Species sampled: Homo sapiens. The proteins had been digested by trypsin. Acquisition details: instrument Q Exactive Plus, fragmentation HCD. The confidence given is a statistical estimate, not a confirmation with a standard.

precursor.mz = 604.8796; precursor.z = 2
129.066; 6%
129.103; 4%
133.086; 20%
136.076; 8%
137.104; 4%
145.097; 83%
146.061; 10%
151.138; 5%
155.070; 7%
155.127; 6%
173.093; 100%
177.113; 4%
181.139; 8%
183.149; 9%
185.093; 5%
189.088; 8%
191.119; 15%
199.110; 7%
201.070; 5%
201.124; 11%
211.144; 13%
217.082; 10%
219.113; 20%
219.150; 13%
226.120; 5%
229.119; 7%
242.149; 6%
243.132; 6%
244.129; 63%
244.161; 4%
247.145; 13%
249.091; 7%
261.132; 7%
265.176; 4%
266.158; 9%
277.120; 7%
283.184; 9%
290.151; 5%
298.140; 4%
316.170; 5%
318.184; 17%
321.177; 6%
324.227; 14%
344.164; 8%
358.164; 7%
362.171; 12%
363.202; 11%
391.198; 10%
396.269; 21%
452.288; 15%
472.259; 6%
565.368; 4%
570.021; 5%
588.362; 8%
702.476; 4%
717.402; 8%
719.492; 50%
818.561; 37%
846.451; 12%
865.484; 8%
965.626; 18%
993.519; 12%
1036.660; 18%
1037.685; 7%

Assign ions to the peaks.
mz,ion
155.127,y1
283.184,y2
396.269,y3
719.492,y6
818.561,y7
965.626,y8
1036.660,y9
173.093,b2
244.129,b3
391.198,b4
265.176,y2-H2O
266.158,y2-NH3
226.120,b3-H2O
472.259,b5-H2O
145.097,a2
363.202,a4
183.149,int. LP-CO
191.119,int. AF-CO
211.144,int. LP
219.113,int. AF
219.150,int. FV-CO
242.149,int. LQ
247.145,int. FV
290.151,int. AAF
318.184,int. AFV
324.227,int. LPI
452.288,int. PILQ

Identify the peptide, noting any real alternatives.
TAAFVLPILQK(+8) (99%)

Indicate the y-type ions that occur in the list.
y1, y2, y3, y6, y7, y8 and y9.